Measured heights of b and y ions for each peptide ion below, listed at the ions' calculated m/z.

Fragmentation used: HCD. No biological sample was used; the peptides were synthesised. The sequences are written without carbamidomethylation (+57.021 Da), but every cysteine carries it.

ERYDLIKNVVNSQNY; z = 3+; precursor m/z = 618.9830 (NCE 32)
182.081 80 y1
286.151 6 b2
296.124 42 y2
339.166 1 b5(2+)
424.183 3 y3
449.214 2 b3
459.756 3 b7(2+)
511.215 1 y4
516.777 24 b8(2+)
564.241 34 b4
566.311 52 b9(2+)
615.846 32 b10(2+)
672.867 31 b11(2+)
677.325 49 b5
716.383 14 b12(2+)
780.412 14 b13(2+)
790.409 100 b6
837.434 18 b14(2+)
918.504 18 b7
1032.547 6 b8
1131.616 7 b9
1230.684 8 b10
1344.727 2 b11

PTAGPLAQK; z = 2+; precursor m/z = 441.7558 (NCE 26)
147.113 23 y1
199.108 33 b2
270.145 7 b3
275.171 10 y2
278.676 3 y5(2+)
327.166 8 b4
346.208 9 y3
424.219 3 b5
537.303 9 b6
556.345 19 y5
608.340 11 b7
613.367 32 y6
684.404 100 y7
736.399 9 b8
785.452 82 y8

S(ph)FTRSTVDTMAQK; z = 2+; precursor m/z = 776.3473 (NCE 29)
147.113 67 y1
275.171 63 y2
346.208 84 y3
477.249 22 y4
538.226 24 b9(2+)
578.297 100 y5
692.848 74 y12(2+)
974.398 30 b8
1075.446 26 b9
1206.486 26 b10
1277.523 35 b11

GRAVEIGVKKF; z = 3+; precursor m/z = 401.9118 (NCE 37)
166.086 8 y1
214.130 12 b2
261.176 1 y4(2+)
285.167 19 b3
289.687 3 y5(2+)
294.181 29 y2
346.229 1 y6(2+)
384.235 53 b4
422.276 17 y3
513.278 100 b5
521.345 2 y4
578.366 14 y5
626.362 2 b6
683.383 10 b7
691.450 2 y6
782.452 3 b8
910.547 2 b9

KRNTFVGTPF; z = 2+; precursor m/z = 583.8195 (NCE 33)
166.086 2 y1
263.139 100 y2
285.203 1 b2
364.187 3 y3
452.754 3 b8(2+)
501.280 2 b9(2+)
647.362 4 b5
746.431 10 b6
803.452 8 b7
904.500 26 b8